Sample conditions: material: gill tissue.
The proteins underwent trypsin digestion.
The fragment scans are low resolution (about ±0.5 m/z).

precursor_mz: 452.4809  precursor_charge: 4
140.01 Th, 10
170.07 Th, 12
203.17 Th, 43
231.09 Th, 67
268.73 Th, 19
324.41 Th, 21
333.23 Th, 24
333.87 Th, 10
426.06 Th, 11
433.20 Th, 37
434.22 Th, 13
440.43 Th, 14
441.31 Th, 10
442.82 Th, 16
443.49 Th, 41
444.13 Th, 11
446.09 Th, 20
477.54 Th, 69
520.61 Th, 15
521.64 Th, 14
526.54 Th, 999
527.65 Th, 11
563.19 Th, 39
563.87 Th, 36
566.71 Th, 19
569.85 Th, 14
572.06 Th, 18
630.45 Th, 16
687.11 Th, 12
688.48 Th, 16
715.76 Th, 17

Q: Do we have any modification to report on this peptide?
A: No, none.

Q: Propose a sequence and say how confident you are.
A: {"TEFGIQHITDEFNKK": "near certain"}

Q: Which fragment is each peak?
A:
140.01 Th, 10 [?]
170.07 Th, 12 [?]
203.17 Th, 43 [a2]
231.09 Th, 67 [b2]
268.73 Th, 19 [?]
324.41 Th, 21 [?]
333.23 Th, 24 [y5++]
333.87 Th, 10 [?]
426.06 Th, 11 [?]
433.20 Th, 37 [?]
434.22 Th, 13 [?]
440.43 Th, 14 [?]
441.31 Th, 10 [?]
442.82 Th, 16 [?]
443.49 Th, 41 [?]
444.13 Th, 11 [?]
446.09 Th, 20 [?]
477.54 Th, 69 [y12+++]
520.61 Th, 15 [?]
521.64 Th, 14 [?]
526.54 Th, 999 [y13+++]
527.65 Th, 11 [?]
563.19 Th, 39 [?]
563.87 Th, 36 [?]
566.71 Th, 19 [?]
569.85 Th, 14 [?]
572.06 Th, 18 [?]
630.45 Th, 16 [?]
687.11 Th, 12 [?]
688.48 Th, 16 [?]
715.76 Th, 17 [?]

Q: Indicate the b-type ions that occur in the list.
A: b2.